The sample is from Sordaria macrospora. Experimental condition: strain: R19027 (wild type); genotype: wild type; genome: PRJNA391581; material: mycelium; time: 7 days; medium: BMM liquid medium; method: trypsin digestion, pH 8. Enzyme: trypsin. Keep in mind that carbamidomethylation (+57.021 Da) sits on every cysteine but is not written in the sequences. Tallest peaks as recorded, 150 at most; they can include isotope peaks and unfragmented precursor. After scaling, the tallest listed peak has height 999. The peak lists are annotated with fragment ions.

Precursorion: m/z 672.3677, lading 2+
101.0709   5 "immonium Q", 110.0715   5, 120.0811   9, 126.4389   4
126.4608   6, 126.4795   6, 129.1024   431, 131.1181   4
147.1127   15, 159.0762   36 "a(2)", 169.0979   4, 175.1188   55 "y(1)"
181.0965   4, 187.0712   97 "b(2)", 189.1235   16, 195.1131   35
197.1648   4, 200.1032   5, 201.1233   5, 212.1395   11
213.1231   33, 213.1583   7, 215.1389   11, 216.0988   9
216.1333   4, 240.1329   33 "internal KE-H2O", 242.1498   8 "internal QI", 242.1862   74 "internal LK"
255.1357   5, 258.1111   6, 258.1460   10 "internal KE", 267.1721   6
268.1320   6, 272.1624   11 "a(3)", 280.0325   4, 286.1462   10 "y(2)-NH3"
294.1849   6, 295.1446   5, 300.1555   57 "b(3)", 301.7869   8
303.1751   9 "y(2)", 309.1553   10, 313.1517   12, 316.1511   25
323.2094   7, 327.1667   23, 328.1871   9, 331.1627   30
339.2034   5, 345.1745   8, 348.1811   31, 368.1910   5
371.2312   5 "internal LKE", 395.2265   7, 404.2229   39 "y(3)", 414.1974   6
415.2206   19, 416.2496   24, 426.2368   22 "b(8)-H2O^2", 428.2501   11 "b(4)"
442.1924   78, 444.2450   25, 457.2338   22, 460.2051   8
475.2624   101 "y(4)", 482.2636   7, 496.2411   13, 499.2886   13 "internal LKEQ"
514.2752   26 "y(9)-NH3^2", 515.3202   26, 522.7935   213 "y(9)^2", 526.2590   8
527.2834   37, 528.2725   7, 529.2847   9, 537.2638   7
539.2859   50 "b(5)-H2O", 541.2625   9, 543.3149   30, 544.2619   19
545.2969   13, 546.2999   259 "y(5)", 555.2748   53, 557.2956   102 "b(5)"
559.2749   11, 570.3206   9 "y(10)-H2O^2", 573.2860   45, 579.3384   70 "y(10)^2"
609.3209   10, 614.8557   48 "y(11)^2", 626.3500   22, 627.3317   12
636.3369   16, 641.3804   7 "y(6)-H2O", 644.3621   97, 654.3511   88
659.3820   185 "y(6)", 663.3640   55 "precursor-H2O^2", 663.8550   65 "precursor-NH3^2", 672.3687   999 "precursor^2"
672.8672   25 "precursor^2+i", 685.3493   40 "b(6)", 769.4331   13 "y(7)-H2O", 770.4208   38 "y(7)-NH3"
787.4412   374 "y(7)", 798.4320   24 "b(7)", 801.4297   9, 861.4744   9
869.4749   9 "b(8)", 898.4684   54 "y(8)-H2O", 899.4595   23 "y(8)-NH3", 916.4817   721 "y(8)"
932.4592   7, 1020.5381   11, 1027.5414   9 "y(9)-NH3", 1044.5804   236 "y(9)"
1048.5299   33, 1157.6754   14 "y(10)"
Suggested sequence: DALKEQIAATQR (very strong)
Modified residues: none
Error: +0.3 ppm
Intensity explained: 72%
Bond coverage: 11 of 11
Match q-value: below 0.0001
Protein match: Kinetochore protein SPC25 (SMACR_06744, A0A8S8ZNI9)
Location: 130-141
Organism: Sordaria macrospora
Neutral mass: 1342.721 Da
Stretches of unproven order: none